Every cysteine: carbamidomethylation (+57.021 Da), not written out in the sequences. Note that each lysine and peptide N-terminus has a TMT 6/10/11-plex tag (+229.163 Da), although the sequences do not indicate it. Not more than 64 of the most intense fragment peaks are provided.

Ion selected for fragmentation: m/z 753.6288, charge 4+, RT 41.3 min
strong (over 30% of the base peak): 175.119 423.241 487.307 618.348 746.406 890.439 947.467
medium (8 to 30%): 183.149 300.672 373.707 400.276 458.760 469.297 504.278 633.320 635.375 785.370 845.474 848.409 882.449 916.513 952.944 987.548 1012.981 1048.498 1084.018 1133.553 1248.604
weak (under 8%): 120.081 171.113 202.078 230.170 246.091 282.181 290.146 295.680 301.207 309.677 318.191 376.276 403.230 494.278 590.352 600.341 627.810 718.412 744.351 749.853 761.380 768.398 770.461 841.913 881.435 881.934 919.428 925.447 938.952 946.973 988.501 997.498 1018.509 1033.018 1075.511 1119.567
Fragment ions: 175.119 [y1] | 290.146 [y2] | 403.230 [y3] | 504.278 [y4] | 633.320 [y5] | 761.380 [y6] | 848.409 [y7] | 1018.509 [y9] | 1119.567 [y10] | 1248.604 [y11] | 749.853 [y13^2] | 785.370 [y14^2] | 841.913 [y15^2] | 890.439 [y16^2] | 1012.981 [y18^2] | 1048.498 [y19^2] | 1084.018 [y20^2] | 1133.553 [y21^2] | 301.207 [b1] | 400.276 [b2] | 487.307 [b3] | 618.348 [b4] | 746.406 [b5] | 845.474 [b6] | 916.513 [b7] | 987.548 [b8] | 744.351 [y6-NH3] | 881.435 [y16-H2O^2] | 881.934 [y16-NH3^2] | 938.952 [y17-NH3^2] | 1075.511 [y20-NH3^2] | 469.297 [b3-H2O] | 600.341 [b4-H2O] | 590.352 [a4] | 718.412 [a5] | 171.113 [int(VA)] | 246.091 [int(MN)] | 282.181 [int(PIA)] | 230.170 [tag ion]
Candidates, best first:
  AVSMQVAAMNPIALDETAVSQETIDR plus a sodium ion in place of a proton (+21.982 Da), site not determined, probability 90%
Observed mass: 3010.486 Da

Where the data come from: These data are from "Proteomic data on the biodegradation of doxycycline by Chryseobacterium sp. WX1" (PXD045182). Sample origin: Chryseobacterium sp. P567. Sample conditions: strain: WX1; material: cells; time: 24 h; medium: doxycycline degradation medium. Digestion of the proteins employed trypsin. Fragment spectra were generated by HCD and measured on Orbitrap Exploris 480.